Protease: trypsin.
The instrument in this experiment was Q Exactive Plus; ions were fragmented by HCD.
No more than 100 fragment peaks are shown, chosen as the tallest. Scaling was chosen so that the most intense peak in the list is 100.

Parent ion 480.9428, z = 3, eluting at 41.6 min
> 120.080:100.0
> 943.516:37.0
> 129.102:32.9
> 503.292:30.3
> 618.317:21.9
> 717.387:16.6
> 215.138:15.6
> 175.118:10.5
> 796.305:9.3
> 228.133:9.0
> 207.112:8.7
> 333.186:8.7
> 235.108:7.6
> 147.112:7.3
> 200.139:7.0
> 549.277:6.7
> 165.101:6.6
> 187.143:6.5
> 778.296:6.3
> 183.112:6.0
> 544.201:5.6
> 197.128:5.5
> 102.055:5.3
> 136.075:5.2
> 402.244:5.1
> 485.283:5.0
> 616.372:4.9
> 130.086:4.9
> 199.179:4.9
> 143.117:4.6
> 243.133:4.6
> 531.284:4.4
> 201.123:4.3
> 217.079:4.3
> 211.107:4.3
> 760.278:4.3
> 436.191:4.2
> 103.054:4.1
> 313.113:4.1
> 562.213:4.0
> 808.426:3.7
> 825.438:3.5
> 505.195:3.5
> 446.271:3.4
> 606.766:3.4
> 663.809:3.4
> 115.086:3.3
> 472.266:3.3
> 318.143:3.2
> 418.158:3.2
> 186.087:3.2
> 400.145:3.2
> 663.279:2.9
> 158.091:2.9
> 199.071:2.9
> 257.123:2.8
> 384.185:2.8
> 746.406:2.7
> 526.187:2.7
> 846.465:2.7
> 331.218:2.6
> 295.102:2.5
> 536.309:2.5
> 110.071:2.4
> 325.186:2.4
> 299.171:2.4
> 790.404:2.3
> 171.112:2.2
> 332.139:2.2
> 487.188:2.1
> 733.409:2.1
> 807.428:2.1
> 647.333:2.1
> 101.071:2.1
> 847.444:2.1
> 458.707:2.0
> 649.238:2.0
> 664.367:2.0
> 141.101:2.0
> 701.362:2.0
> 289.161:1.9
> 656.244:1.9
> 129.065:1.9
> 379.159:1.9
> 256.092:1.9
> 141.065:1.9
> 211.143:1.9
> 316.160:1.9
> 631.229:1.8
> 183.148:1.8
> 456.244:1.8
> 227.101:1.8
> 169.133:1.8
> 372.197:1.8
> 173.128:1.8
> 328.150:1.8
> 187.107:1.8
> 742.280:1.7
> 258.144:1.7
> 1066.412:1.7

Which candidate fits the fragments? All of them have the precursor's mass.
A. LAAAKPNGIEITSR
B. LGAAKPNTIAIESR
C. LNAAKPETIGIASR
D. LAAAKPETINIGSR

LNAAKPETIGIASR, choice C.

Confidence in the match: confident, 99%
Fragment annotation: imm. E = 102.055 | y1-17 = 158.091 | y1 = 175.118 | a2 = 200.139 | b2-17 = 211.107 | b2 = 228.133 | internal NAA = 257.123 | b3 = 299.171 | y3-17 = 316.160 | internal PET = 328.150 | y3 = 333.186 | y4 = 446.271 | internal KPET = 456.244 | y9^2 = 472.266 | y5-18 = 485.283 | y5 = 503.292 | y10^2 = 536.309 | y6 = 616.372 | y13^2 = 664.367 | b8-18 = 807.428 | b8 = 825.438 | y8 = 846.465 | y9 = 943.516